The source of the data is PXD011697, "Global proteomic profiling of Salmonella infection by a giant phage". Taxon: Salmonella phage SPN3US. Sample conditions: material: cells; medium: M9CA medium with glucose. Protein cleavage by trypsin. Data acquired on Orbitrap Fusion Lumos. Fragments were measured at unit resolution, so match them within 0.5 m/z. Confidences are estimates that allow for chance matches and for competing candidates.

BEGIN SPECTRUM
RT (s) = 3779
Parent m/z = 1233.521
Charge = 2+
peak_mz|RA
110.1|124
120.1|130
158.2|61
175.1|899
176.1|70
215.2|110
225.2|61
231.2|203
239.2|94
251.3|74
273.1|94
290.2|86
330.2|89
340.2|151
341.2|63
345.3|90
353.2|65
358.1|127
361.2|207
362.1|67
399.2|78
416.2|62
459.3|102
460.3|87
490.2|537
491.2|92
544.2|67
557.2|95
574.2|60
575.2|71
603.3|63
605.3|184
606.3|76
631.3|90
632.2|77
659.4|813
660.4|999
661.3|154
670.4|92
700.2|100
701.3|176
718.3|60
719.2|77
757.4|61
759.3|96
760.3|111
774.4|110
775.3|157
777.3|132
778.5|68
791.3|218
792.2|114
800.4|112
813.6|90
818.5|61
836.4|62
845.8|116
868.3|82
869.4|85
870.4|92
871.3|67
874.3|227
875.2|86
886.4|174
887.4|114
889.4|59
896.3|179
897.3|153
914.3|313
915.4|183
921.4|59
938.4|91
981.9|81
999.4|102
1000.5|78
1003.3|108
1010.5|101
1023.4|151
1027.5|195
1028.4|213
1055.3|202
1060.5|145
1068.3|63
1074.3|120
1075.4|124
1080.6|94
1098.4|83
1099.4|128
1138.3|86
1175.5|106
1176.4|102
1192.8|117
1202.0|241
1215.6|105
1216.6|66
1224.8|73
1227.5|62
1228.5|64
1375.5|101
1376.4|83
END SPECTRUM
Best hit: EIDFGNTHLAETAEM(+15.99)GEDEADR (confidence 99%)
PTMs: oxidation on M15
Matched intensity: 47%
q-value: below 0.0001
Protein: Uncharacterized protein (SPN3US_0039, G5DED2)
Residues: 159-180
Organism: Salmonella phage
Neutral mass: 2465.027 Da
Residues the ladder does not order: E1-D3, F4-T7, A13-E14, G16-E17
Peak labels: imm(H) (110.1), imm(F) (120.1), y1-NH3 (158.2), y1 (175.1), a2 (215.2), b2-H2O (225.2), y2-NH3 (273.1), y2 (290.2), a3 (330.2), b3-H2O (340.2), b3 (358.1), y3 (361.2), y3 isotope (362.1), y4 (490.2), y4 isotope (491.2), b5-H2O (544.2), y5 (605.3), y5 isotope (606.3), b6-NH3 (659.4), b7-H2O (759.3), b7-NH3 (760.3), b7 (777.3), b7 isotope (778.5), y7 (791.3), y7 isotope (792.2), y15-H2O++ (836.4), a8 (886.4), b8-H2O (896.3), b8 (914.3), b8 isotope (915.4), y8-NH3 (921.4), y8 (938.4), a9 (999.4), b9-NH3 (1010.5), b9 (1027.5), b10 (1098.4), y10 (1138.3), b11 (1227.5)